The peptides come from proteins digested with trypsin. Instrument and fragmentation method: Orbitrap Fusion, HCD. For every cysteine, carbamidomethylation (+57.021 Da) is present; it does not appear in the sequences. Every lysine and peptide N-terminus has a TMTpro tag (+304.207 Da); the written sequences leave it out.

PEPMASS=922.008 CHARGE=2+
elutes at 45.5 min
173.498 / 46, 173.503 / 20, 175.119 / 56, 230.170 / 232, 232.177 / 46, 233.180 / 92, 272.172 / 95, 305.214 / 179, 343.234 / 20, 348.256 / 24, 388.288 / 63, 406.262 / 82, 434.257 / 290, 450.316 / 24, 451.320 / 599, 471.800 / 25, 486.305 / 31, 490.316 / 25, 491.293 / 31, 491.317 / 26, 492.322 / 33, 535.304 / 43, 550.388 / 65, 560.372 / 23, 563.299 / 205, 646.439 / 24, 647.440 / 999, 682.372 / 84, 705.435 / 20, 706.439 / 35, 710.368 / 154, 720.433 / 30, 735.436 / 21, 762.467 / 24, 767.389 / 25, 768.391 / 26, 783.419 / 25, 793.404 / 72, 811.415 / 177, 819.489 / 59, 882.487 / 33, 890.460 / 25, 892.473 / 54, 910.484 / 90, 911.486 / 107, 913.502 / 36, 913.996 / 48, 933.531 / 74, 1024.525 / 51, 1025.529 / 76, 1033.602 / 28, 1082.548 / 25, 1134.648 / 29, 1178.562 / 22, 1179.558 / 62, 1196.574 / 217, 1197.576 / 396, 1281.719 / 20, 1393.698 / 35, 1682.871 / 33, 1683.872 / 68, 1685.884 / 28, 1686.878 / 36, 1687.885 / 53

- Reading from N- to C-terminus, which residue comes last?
  K, lysine.

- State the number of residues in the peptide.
  Residue count: 11.

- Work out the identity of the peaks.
  y1 451.320
y2 550.388
y3 647.440
y4 762.467
y5 819.489
y6 933.531
b1 434.257
b2 563.299
b3 710.368
b4 811.415
b5 910.484
b6 1024.525
b8 1196.574
b4-H2O 793.404
b5-H2O 892.473
b8-H2O 1178.562
b8-NH3 1179.558
a1 406.262
a2 535.304
a3 682.372
a4 783.419
a5 882.487
precursor-NH3++ 913.502
tag ion 305.214
precursor-NH3++ 13C 913.996

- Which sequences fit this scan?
  EEFTVNGDPVK [very high]

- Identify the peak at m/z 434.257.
  m/z 434.257 = b1; the first residue (E), charge 1+.

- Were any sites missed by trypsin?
  Count: 0.

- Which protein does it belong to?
  Glutamate receptor ionotropic, NMDA 1 (Grin1, P35439), residues 422 to 432.

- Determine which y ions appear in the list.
  y1, y2, y3, y4, y5 and y6.